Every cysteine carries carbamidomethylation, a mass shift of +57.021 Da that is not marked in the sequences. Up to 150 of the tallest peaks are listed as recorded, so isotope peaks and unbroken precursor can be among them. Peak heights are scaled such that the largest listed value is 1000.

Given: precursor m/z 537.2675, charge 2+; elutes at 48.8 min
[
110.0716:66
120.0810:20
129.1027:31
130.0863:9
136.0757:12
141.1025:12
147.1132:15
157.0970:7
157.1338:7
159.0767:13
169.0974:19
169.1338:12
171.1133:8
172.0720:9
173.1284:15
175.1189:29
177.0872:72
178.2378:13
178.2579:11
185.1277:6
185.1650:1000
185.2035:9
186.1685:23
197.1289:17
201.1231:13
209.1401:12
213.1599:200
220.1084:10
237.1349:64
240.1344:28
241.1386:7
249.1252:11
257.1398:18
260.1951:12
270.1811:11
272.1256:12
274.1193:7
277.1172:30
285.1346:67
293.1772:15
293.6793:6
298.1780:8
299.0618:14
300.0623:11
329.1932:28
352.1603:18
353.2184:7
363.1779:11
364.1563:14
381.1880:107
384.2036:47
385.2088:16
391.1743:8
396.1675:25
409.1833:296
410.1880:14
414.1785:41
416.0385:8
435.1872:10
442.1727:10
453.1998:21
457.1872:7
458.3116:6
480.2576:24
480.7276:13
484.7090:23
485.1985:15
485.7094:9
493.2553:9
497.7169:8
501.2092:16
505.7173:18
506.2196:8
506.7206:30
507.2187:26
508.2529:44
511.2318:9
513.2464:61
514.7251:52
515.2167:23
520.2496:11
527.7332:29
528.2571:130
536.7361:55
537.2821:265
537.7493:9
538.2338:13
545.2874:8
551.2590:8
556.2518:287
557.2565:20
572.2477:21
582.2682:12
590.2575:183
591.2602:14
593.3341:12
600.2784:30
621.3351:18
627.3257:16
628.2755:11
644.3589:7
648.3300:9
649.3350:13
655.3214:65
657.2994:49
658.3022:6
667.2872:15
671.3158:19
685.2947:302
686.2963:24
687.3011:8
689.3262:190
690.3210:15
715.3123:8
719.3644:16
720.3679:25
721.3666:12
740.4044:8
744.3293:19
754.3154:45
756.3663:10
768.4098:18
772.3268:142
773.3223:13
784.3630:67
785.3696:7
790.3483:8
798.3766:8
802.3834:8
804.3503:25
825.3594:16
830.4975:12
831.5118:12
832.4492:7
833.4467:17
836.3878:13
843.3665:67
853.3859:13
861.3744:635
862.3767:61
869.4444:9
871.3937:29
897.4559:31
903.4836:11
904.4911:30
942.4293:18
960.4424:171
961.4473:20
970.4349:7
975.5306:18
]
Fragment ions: 185.1650 [a2], 861.3744 [y8], 409.1833 [int(GDVH)], 213.1599 [b2], 689.3262 [y6], 590.2575 [y5], 960.4424 [y9], 528.2571 [parent-H2O 2+], 177.0872 [y2], 843.3665 [y8-H2O], 285.1346 [int(HF)], 110.0716 [Imm-H], 237.1349 [int(VH)], 862.3767 [y8 13C], 513.2464 [int(VHFE)], 384.2036 [int(VHF)], 414.1785 [int(HFE)], 129.1027 [int(VG-CO)], 897.4559 [b8], 277.1172 [int(FE)], 804.3503 [y7], 396.1675 [int(HFE-H2O)], 186.1685 [a2 13C], 453.1998 [y4], 572.2477 [y5-H2O], 120.0810 [Imm-F], 961.4473 [y9 13C], 671.3158 [y6-H2O], 621.3351 [b6], 942.4293 [y9-H2O], 257.1398 [int(HF-CO)], 768.4098 [b7], 352.1603 [int(DVH)], 385.2088 [int(VHF) 13C], 501.2092 [int(HFES)], 591.2602 [y5 13C], 410.1880 [int(GDVH) 13C], 480.7276 [y9 2+], 159.0767 [y2-H2O], 209.1401 [int(VH-CO)], 272.1256 [int(VGD)], 249.1252 [int(FE-CO)], 270.1811 [b3], 435.1872 [y4-H2O], 740.4044 [a7], 157.0970 [int(VG)]
Best hit: LVGDVHFESA
Probability correct: 99%
Other contenders: n/a
PTMs: none
Chemical formula: C48H72N12O16
Mass error: +1.4 ppm
Backbone bonds with an ion: 8 of 9
Protein: Bifunctional protein FolD (folD, Q2RIB4)
Location: 239-248
Organism: Moorella thermoacetica
Residues whose order the peaks leave open: S9-A10

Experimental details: The biological material was derived from Moorella thermoacetica ATCC 39073. Experimental condition: strain: ATCC 39073. Peptides were generated by digestion with trypsin. The peptide ions were fragmented by HCD; the mass spectrometer was Orbitrap Fusion Lumos.